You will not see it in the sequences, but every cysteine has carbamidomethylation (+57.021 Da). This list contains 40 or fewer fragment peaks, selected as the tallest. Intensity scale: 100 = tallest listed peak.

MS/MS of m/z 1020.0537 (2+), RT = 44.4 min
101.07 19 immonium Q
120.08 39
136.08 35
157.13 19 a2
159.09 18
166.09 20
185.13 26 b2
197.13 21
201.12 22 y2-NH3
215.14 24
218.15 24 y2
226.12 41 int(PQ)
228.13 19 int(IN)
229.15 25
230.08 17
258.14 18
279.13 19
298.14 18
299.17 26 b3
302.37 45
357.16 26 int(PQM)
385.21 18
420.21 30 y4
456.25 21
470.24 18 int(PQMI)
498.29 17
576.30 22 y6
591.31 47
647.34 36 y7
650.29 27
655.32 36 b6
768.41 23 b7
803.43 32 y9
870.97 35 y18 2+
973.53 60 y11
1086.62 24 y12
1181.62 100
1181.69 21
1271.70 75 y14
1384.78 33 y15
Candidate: AINPQMIGQLGLGVAGVSDAK
Posterior probability: 99%
Other contenders: none in contention
Modifications: none | Chemical formula: C88H151N25O28S | Theoretical neutral mass: 2038.0881 Da | Precursor error: +2.3 ppm | Cleavages seen: 11 of 20 | Measured neutral mass: 2038.093 Da

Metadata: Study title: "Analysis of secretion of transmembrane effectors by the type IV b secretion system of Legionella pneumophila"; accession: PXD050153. The sample material stems from Legionella pneumophila. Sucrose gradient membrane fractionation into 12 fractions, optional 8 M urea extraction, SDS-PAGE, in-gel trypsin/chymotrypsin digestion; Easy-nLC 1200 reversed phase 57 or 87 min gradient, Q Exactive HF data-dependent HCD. The protease here was trypsin. Fragmented by HCD.